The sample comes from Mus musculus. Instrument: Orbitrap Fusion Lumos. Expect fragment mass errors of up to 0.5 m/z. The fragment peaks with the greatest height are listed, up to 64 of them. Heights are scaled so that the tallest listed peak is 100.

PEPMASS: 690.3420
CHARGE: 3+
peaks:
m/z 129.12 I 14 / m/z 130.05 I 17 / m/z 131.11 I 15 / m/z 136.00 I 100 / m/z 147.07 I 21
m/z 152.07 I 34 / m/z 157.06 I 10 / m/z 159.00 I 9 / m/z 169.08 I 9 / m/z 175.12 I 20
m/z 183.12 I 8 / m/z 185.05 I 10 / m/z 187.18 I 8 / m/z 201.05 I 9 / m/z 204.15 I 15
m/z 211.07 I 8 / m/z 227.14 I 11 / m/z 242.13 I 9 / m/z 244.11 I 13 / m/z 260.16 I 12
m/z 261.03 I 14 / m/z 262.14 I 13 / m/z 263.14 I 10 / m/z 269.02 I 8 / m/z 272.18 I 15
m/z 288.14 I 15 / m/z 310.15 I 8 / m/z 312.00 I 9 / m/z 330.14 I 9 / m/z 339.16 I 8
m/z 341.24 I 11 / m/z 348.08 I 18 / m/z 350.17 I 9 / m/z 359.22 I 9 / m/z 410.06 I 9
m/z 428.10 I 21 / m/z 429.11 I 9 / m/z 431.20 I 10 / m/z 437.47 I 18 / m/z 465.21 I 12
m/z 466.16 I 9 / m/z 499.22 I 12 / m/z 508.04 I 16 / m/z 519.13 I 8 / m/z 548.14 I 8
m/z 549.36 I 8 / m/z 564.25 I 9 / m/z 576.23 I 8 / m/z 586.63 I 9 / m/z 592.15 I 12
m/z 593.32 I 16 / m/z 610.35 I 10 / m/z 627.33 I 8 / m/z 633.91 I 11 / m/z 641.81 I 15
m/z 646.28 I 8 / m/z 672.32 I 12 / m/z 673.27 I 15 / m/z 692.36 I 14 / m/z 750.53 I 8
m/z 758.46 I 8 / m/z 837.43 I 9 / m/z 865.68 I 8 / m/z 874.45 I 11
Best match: LQDVIHVQGGSPLQAS(+79.97)PDK (probable)
PTMs: phosphorylation on S16 | Molecular formula: C86H142N25O32P | Theoretical neutral mass: 2067.9990 Da | Error: +2.5 ppm
Fragment ions:
- 129.12: y_1-H2O
- 147.07: y_1
- 242.13: b_2
- 244.11: y_2-H2O
- 339.16: b_3-H2O
- 359.22: y_3
- 499.22: y_5-H3PO4
- 627.33: y_6-H3PO4
- 758.46: y_15-H3PO4++
- 837.43: y_8-H3PO4